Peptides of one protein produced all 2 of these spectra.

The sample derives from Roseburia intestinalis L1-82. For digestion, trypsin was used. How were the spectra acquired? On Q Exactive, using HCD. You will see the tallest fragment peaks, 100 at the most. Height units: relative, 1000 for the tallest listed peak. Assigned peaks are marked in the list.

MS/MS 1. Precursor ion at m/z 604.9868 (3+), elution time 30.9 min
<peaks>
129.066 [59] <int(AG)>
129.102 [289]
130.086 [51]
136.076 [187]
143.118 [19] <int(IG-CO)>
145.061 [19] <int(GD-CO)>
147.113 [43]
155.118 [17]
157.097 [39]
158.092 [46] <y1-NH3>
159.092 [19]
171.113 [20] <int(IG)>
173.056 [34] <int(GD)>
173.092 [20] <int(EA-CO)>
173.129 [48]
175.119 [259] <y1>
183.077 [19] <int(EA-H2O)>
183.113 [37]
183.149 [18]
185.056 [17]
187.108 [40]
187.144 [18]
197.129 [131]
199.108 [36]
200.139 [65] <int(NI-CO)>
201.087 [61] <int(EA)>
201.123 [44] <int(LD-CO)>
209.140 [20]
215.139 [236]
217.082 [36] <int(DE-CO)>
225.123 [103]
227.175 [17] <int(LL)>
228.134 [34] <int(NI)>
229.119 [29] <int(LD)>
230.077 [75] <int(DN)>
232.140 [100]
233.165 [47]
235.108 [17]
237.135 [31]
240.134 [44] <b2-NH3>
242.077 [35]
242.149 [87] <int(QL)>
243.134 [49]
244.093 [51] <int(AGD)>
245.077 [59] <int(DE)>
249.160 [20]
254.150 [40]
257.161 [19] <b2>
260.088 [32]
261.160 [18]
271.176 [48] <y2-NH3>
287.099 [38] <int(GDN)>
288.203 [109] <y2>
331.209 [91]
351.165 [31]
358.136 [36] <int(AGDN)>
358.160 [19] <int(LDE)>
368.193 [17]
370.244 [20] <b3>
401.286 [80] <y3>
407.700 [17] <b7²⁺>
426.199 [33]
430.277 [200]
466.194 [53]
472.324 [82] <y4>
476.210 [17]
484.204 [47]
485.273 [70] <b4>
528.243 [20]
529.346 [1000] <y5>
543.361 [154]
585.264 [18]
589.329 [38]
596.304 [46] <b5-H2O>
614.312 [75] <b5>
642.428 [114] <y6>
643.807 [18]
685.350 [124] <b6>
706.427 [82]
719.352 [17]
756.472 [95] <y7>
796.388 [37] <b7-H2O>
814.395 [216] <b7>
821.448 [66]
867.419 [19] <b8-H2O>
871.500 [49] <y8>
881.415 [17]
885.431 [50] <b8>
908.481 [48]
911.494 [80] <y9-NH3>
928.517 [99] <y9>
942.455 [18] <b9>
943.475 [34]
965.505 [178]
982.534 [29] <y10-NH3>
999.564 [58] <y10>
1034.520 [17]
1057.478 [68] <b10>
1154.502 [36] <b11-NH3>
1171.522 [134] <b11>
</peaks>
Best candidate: KQLDEAQ(deam)AGDNIGALLR, probability 0.99

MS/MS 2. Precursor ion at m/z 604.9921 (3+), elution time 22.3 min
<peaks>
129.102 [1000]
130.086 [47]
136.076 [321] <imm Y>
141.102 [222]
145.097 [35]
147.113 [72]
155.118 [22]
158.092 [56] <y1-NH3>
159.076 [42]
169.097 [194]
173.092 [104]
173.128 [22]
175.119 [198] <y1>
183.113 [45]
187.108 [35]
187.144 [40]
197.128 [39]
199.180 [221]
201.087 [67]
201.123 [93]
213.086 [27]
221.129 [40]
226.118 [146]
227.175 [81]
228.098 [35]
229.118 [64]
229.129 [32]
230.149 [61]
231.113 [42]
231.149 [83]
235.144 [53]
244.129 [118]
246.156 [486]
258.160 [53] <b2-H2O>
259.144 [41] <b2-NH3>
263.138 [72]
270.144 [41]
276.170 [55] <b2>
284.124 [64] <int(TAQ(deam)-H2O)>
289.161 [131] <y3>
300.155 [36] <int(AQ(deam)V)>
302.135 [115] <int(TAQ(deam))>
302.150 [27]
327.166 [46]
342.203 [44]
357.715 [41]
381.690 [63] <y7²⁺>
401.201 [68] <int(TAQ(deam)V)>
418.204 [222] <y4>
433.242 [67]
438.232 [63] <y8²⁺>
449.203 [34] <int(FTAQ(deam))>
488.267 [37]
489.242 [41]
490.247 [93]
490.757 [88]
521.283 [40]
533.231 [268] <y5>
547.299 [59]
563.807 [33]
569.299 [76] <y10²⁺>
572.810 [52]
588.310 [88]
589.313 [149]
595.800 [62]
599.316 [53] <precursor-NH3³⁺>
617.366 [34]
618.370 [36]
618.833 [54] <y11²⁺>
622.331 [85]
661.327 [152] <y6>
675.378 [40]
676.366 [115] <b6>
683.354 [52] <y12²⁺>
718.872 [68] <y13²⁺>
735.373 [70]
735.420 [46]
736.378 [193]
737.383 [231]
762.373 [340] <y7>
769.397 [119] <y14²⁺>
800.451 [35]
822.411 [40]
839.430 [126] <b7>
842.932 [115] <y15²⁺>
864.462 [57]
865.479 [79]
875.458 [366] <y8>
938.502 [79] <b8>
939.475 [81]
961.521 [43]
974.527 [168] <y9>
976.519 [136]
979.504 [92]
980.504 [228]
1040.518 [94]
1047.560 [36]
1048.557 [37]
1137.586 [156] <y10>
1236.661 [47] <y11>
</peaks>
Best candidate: KFTAQ(deam)VYVLTKDEGGR, probability 0.99

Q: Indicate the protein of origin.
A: Elongation factor Tu (tuf, C7GG86).

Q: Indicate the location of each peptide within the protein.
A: KQLDEAQAGDNIGALLR (265-281), KFTAQVYVLTKDEGGR (305-320).

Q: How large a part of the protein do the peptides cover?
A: 33 of 395 residues, which is 8%.